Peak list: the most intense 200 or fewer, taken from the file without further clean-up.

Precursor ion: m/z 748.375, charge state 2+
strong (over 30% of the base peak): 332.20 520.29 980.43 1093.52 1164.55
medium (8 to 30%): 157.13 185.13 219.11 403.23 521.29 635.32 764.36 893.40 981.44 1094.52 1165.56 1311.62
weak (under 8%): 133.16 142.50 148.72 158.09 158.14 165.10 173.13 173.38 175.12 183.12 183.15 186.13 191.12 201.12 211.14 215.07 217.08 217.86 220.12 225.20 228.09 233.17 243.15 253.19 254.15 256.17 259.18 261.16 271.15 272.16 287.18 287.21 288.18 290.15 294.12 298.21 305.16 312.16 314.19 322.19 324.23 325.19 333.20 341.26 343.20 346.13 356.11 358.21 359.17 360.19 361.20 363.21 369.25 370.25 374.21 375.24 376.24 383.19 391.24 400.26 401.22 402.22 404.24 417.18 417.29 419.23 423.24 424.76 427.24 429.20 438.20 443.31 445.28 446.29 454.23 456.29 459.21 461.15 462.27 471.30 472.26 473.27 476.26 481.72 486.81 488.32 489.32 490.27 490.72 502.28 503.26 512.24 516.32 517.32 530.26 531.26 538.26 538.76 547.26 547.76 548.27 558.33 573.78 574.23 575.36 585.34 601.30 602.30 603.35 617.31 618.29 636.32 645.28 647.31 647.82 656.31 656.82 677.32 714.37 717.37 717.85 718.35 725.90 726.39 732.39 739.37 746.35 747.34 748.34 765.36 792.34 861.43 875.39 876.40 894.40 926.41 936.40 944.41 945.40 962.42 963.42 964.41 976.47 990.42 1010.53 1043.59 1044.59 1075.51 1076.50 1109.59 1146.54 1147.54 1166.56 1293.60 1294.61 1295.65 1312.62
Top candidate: ALFALSEEDPTFR [0.99]
Calculated monoisotopic mass: 1494.7355 Da; Backbone bonds with an ion: 11 of 12; Organism: Ferrimicrobium acidiphilum; Order taken from the database: A1-L2
Annotated peaks:
- y1, 175.12
- y2, 322.19
- y3, 423.24
- y4, 520.29
- y5, 635.32
- y6, 764.36
- y7, 893.40
- y8, 980.43
- y8++, 490.72
- y9, 1093.52
- y9++, 547.26
- y10, 1164.55
- y11, 1311.62
- y11++, 656.31
- b2, 185.13
- b3, 332.20
- b4, 403.23
- b5, 516.32
- b6, 603.35
- b8, 861.43
- b9, 976.47
- y1-NH3, 158.09
- y2-NH3, 305.16
- y4-H2O, 502.28
- y4-NH3, 503.26
- y5-H2O, 617.31
- y5-NH3, 618.29
- y6-H2O, 746.35
- y7-H2O, 875.39
- y7-H2O++, 438.20
- y8-H2O, 962.42
- y8-H2O++, 481.72
- y9-H2O, 1075.51
- y9-H2O++, 538.26
- y10-H2O, 1146.54
- y10-H2O++, 573.78
- y11-H2O, 1293.60
- y11-H2O++, 647.31
- b3-H2O, 314.19
- b6-H2O, 585.34
- a2, 157.13
- a4, 375.24
- a5, 488.32
- a6, 575.36
- prec-H2O++, 739.37
- int. LS-CO, 173.13
- int. FA-CO, 191.12
- int. LS, 201.12
- int. SE, 217.08
- int. FA, 219.11
- int. LF-CO, 233.17
- int. ALS-H2O, 254.15
- int. LF, 261.16
- int. ALS, 272.16
- int. SEE, 346.13
- int. FALS, 419.23
- int. LFAL, 445.28
- int. LSEE, 459.21
- int. SEED, 461.15
- a2 M+1, 158.14
- b2 M+1, 186.13
- int. FA M+1, 220.12
- b3 M+1, 333.20
- a4 M+1, 376.24
- b4 M+1, 404.24
- int. LFAL M+1, 446.29
- b5 M+1, 517.32
- y4 M+1, 521.29
- y9-H2O++ M+1, 538.76
- y9++ M+1, 547.76
- y5 M+1, 636.32
- y11-H2O++ M+1, 647.82
- y11++ M+1, 656.82
- y6 M+1, 765.36
- y7-H2O M+1, 876.40
- y7 M+1, 894.40
- y8-H2O M+1, 963.42
- y8 M+1, 981.44
- y9-H2O M+1, 1076.50
- y9 M+1, 1094.52
- y10-H2O M+1, 1147.54
- y10 M+1, 1165.56
- y10 M+2, 1166.56
- y11-H2O M+1, 1294.61
- y11 M+1, 1312.62

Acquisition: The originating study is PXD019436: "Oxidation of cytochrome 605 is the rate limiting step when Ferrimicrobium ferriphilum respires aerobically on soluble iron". The material is from Ferrimicrobium acidiphilum DSM 19497. The sample: strain: DSM 19497; material: cells. Proteolysis: trypsin. Spectra were recorded on Orbitrap Fusion using HCD fragmentation.